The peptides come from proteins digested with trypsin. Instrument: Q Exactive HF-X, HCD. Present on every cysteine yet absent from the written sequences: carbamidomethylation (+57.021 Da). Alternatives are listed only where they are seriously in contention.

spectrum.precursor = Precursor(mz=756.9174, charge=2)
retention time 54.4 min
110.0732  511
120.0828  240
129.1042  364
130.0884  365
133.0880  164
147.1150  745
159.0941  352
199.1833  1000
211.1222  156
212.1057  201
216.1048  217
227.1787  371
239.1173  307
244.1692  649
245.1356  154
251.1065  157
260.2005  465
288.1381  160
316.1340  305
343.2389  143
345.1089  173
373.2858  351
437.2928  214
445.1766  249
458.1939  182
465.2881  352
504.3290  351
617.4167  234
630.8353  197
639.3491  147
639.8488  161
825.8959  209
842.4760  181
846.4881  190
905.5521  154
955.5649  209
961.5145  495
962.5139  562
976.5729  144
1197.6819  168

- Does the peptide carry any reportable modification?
  No, none.

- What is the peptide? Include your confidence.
  #1 WEELLEEQIVPK (90%)

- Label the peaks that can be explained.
  129.1042: y1-H2O+, 130.0884: y1-NH3+, 147.1150: y1+, 159.0941: imm. W, 244.1692: y2+, 288.1381: a2+, 316.1340: b2+, 343.2389: y3+, 445.1766: b3+, 842.4760: y7+, 955.5649: y8+, 1197.6819: y10+

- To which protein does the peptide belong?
  isochorismate synthase (MX635_02480, A0AAW8RAE1, Carnobacterium divergens), residues 170 to 181; number of other genes with the same peptide: 1.

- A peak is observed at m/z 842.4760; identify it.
  Ion: y7+. m/z: 842.4760. Corresponds to the last 7 residues (EEQIVPK), charge 1+.

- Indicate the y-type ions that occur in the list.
  y1, y2, y3, y7, y8 and y10.

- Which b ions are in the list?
  b2 and b3.